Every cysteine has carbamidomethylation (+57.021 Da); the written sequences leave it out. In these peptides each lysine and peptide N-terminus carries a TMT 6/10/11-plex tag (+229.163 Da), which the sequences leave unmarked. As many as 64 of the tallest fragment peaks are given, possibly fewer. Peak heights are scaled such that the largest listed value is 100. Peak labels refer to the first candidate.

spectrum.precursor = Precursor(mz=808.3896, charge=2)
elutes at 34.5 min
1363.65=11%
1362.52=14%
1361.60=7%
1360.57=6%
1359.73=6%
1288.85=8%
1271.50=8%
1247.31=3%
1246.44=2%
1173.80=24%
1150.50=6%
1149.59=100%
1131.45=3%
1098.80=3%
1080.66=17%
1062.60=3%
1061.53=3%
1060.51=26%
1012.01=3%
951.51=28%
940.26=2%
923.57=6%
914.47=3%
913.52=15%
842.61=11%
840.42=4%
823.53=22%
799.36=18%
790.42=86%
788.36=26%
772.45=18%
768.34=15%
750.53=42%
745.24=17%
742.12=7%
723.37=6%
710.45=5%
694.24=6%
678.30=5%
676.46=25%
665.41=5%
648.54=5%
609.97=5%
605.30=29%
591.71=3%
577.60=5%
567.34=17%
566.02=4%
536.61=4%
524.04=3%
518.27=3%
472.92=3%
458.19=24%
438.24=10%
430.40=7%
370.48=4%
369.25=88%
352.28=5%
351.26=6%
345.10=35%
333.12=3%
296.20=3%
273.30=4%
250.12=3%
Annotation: y5++ 333.12; b1+ 345.10; y3-H2O+ 351.26; y3+ 369.25; a2+ 430.40; y4-H3PO4+ 438.24; b2+ 458.19; y4-H2O+ 518.27; y5-H3PO4+ 567.34; b3+ 605.30; a4+ 648.54; y5+ 665.41; b4+ 676.46; prec-H2O++ 799.36; b5+ 823.53; y7-H3PO4+ 842.61; y8-H3PO4+ 913.52; y8-H3PO4+ M+1 914.47; y7+ 940.26; b6+ 951.51; y9-H3PO4+ 1060.51; y9-H3PO4+ M+1 1061.53; b7+ 1080.66; b8-H3PO4+ 1149.59; b8-H3PO4+ M+1 1150.50; y10-H3PO4+ 1173.80; b9-H3PO4+ 1246.44; y10+ 1271.50
First choice: DLFAFQES(ph)PPR
Confidence: 99%
Mods: phosphorylation on S8
Formula: C68[13C]4H108N16[15N]O23P
Monoisotopic mass: 1614.7646 Da
Precursor error: +0.0 ppm
Intensity explained: 61%
Bond coverage: 8 of 10
Protein: Serine/threonine-protein kinase Nek4 (NEK4, P51957)
Protein positions: 556-566
Organism: Homo sapiens
Neutral mass: 1614.765 Da
Order not shown by the fragments: P9-R11

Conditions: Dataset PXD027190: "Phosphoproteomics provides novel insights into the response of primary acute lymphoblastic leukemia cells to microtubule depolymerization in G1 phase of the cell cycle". Taxonomy: Homo sapiens. The sample: strain: ALL-5 primary acute lymphoblastic leukemia cells; material: cells (G1 phase, elutriated); health: acute lymphoblastic leukemia; medium: Iscove's Modified Dulbecco's Medium with supplements; extract: phosphopeptide enriched (TiO2 and Fe-NTA). Cleaved with trypsin. Acquisition was done on Orbitrap Fusion Lumos. Expect fragment mass errors of up to 0.5 m/z.